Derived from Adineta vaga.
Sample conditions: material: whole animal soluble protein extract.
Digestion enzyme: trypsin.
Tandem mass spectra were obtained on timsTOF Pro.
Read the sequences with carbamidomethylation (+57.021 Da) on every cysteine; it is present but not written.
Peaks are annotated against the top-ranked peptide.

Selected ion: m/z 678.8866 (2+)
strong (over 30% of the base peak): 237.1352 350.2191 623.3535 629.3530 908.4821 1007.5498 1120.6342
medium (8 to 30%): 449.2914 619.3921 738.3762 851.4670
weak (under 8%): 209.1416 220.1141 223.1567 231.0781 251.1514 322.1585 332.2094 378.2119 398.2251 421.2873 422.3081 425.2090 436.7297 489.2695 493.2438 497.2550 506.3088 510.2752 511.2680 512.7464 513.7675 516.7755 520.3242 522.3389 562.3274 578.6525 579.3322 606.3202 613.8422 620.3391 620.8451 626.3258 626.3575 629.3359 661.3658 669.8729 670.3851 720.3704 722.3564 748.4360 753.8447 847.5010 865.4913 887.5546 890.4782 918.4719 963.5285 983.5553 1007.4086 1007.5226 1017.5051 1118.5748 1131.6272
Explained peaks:
510.2752  y4
623.3535  y5
738.3762  y6
851.4670  y7
908.4821  y8
1007.5498  y9
1120.6342  y10
629.3530  y11++
237.1352  b2
350.2191  b3
449.2914  b4
506.3088  b5
619.3921  b6
847.5010  b8
493.2438  y4-NH3
606.3202  y5-NH3
720.3704  y6-H2O
890.4782  y8-H2O
620.3391  y11-H2O++
620.8451  y11-NH3++
332.2094  b3-H2O
209.1416  a2
669.8729  p-H2O++
223.1567  internal HL-CO
251.1514  internal HL
489.2695  internal IDIF
Match: VHLVGIDIFTSR
Confidence: secure
PTMs: none
Formula: C62H101N17O17
Mass error: +1.9 ppm
Explained intensity: 84%
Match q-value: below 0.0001
Precursor neutral mass: 1355.759 Da
Residues the ladder does not order: F9-R12